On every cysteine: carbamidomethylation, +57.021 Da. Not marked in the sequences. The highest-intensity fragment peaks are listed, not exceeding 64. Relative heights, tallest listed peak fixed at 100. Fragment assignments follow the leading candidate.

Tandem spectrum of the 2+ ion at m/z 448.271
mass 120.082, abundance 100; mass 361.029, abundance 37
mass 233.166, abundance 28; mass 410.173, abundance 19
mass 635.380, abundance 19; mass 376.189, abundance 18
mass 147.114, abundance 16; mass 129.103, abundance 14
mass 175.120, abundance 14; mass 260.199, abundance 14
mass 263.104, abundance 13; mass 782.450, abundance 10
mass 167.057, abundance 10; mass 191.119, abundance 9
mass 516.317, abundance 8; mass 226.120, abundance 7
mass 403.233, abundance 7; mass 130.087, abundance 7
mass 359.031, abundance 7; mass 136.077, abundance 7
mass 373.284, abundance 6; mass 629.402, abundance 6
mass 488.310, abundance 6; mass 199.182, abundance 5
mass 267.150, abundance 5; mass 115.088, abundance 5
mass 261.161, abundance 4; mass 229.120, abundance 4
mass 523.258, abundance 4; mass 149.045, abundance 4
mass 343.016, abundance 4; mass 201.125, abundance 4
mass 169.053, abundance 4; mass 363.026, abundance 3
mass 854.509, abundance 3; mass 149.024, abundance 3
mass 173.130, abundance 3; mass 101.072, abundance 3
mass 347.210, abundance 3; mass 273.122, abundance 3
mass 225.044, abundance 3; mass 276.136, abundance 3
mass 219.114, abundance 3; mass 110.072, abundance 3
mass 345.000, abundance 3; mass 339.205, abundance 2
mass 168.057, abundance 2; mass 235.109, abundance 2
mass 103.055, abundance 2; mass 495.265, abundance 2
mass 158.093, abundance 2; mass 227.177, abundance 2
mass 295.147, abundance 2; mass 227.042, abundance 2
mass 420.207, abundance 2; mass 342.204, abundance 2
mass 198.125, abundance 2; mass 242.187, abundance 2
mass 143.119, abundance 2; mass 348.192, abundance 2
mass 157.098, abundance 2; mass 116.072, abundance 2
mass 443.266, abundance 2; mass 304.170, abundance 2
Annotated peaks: y1 +K (147.114), y2 +L (260.199), y3 +L (373.284), y4 +D (488.310), y5 +F (635.380), y6 +F (782.450), b2 +LF (261.161), b4 +FD (523.258), y1-H2O (129.103), y1-NH3 (130.087), y2-H2O (242.187), a2 (233.166), a4 (495.265), int. LL-CO (199.182), int. DL-CO (201.125), int. LL (227.177), int. DL (229.120), int. FD-CO (235.109), int. FD (263.104), int. FF-CO (267.150), int. FF (295.147), int. DLL (342.204), int. FDL (376.189), int. FFD (410.173), F immonium (120.082)
Ranking:
1) LFFDLLK, probability 0.99
Modifications: none
Formula: C46H70N8O10
Calculated monoisotopic mass: 894.5215 Da
Explained intensity: 62%
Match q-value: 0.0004
Measured neutral mass: 894.527 Da

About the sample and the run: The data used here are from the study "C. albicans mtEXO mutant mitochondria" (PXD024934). Sample species: Candida albicans. Conditions of this sample: material: isolated mitochondria; extract: FASP trypsin digest. Digestion was done with trypsin. Note that the data were acquired on LTQ Orbitrap Elite with HCD fragmentation.